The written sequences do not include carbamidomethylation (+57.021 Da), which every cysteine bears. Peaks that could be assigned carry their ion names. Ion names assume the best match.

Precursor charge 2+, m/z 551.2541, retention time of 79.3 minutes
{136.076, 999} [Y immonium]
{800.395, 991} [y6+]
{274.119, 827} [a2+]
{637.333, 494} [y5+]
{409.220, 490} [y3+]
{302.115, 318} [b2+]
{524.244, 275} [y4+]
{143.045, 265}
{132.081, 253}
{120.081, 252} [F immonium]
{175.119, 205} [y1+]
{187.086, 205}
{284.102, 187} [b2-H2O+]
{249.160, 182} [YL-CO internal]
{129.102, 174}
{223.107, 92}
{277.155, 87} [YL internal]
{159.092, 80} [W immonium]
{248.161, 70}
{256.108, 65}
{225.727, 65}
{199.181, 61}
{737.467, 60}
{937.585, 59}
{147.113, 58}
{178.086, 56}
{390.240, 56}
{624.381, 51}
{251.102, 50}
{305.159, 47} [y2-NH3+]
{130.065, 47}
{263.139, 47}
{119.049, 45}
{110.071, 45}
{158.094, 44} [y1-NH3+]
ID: DWYLDSFR
How sure: 0.99
Elemental formula: C52H68N12O15; Share of listed intensity explained: 75%; Backbone bonds with an ion: 5 of 7; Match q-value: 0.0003

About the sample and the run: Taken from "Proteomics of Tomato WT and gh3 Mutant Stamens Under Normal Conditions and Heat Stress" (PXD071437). Taxonomy: Solanum lycopersicum. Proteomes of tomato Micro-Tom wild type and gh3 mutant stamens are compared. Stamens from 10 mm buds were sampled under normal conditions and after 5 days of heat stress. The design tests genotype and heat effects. Recorded for this sample: strain: Micro-Tom; material: stamens from 10 mm floral buds. Digested with trypsin. Instrument of acquisition: Q Exactive.